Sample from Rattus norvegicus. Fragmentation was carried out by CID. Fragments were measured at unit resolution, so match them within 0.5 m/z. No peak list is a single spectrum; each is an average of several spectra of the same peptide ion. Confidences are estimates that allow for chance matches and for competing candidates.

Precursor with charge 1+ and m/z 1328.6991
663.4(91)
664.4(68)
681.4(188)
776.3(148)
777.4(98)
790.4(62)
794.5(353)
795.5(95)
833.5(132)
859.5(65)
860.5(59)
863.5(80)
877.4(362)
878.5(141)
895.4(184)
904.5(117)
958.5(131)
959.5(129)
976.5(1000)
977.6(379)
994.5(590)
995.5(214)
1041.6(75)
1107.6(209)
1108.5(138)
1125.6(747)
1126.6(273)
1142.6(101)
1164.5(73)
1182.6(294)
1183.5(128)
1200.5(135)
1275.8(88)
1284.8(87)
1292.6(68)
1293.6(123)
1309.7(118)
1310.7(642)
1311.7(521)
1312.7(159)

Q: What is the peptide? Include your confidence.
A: SVTHANALTVMGK (prob. 0.99)

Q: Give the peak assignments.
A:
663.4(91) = b7-18
664.4(68) = ?
681.4(188) = b7
776.3(148) = ?
777.4(98) = ?
790.4(62) = ?
794.5(353) = b8
795.5(95) = b8 isotope
833.5(132) = y8
859.5(65) = ?
860.5(59) = ?
863.5(80) = ?
877.4(362) = b9-18
878.5(141) = b9-18 isotope
895.4(184) = b9
904.5(117) = y9
958.5(131) = ?
959.5(129) = ?
976.5(1000) = b10-18
977.6(379) = b10-18 isotope
994.5(590) = b10
995.5(214) = b10 isotope
1041.6(75) = y10
1107.6(209) = b11-18
1108.5(138) = b11-18 isotope
1125.6(747) = b11
1126.6(273) = b11 isotope
1142.6(101) = y11
1164.5(73) = ?
1182.6(294) = b12
1183.5(128) = b12 isotope
1200.5(135) = ?
1275.8(88) = ?
1284.8(87) = ?
1292.6(68) = ?
1293.6(123) = ?
1309.7(118) = ?
1310.7(642) = parent-18
1311.7(521) = ?
1312.7(159) = ?

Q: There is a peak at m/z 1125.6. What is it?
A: m/z 1125.6 is labelled b11, which refers to the first 11 residues (SVTHANALTVM), charge 1+.

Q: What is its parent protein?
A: Band 3 anion transport protein (Slc4a1, P23562), residues 747 to 759.

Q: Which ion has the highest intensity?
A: Identity of m/z 976.5: b10-18 - the first 10 residues (SVTHANALTV), charge 1+ after loss of water.

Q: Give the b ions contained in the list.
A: b7, b8, b9, b10, b11 and b12.